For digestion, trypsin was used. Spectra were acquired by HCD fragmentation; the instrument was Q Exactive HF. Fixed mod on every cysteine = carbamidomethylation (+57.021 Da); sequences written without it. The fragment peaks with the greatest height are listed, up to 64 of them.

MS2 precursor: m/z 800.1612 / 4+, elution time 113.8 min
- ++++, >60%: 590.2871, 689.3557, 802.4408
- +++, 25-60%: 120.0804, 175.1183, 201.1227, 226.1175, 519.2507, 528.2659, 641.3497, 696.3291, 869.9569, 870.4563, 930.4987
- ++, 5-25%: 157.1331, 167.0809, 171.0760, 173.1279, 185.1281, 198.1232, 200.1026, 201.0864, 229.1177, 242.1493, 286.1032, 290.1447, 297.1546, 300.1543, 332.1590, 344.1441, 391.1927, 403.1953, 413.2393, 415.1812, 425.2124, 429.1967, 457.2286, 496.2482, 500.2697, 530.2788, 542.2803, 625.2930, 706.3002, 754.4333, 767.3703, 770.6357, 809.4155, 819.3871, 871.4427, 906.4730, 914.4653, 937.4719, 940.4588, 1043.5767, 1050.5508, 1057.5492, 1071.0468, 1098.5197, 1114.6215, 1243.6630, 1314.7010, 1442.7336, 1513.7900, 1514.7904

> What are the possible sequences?
- VEDLAILSTDPSFAPQAQAEALQLVAQTDR (almost certain, 99%)

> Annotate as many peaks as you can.
F immonium (120.0804), int(LA-CO) (157.1331), y1+ (175.1183), int(LA) (185.1281), int(PQ-CO) (198.1232), int(QA) (200.1026), int(AE) (201.0864), a2+ (201.1227), int(PQ) (226.1175), b2+ (229.1177), int(LQ) (242.1493), y2+ (290.1447), int(APQ) (297.1546), int(DLA) (300.1543), int(PSF) (332.1590), b3+ (344.1441), y3+ (391.1927), int(PSFA) (403.1953), int(DLAI) (413.2393), int(PQAQ) (425.2124), int(EDLA) (429.1967), b4+ (457.2286), int(PQAQA) (496.2482), a5+ (500.2697), y4+ (519.2507), b5+ (528.2659), y5+ (590.2871), int(PQAQAE) (625.2930), b6+ (641.3497), y6+ (689.3557), b7+ (754.4333), y7+ (802.4408), y16++ (869.9569), y16++ isotope (870.4563), y8+ (930.4987), y9+ (1043.5767), y20++ (1071.0468), y10+ (1114.6215), y11+ (1243.6630), y12+ (1314.7010), y14+ (1513.7900), y14+ isotope (1514.7904)

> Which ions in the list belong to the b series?
b2, b3, b4, b5, b6 and b7.

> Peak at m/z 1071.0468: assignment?
Assignment for m/z 1071.0468: y20++, i.e. the last 20 residues (PSFAPQAQAEALQLVAQTDR), charge 2+.